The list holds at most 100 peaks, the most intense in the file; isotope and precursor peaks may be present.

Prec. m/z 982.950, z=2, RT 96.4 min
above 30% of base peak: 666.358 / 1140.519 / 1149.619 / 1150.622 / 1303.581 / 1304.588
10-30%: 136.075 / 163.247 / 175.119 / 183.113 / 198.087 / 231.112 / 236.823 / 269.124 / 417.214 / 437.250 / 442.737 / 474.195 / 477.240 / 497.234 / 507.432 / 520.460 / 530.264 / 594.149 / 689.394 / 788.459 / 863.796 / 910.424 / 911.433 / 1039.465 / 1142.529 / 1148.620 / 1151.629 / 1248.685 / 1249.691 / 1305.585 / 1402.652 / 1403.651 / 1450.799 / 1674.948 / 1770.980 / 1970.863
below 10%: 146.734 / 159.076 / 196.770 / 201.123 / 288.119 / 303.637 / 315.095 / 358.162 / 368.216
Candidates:
1) GAFSAEVYTEEDAASYVR	90%
Theoretical neutral mass: 1963.8800 Da | Intensity explained: 41% | Bonds covered: 8 of 17 | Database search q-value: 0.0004 | Observed mass: 1963.885 Da | Residues whose order the peaks leave open: G1-E6, E11-D12, A13-S15, Y16-V17
Annotated peaks:
175.119	y1
437.250	y3
666.358	y6
910.424	y8
1039.465	y9
1140.519	y10
1303.581	y11
1402.652	y12
288.119	int. SAE
136.075	imm Y
911.433	y8 isotope
1304.588	y11 isotope
1305.585	y11 2nd isotope
1403.651	y12 isotope

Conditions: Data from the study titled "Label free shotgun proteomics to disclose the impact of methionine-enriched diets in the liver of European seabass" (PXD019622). Organism: Dicentrarchus labrax. Conditions of this sample: material: liver; time: 85 days of feeding. Proteolysis: trypsin. Note that the instrument was Q Exactive.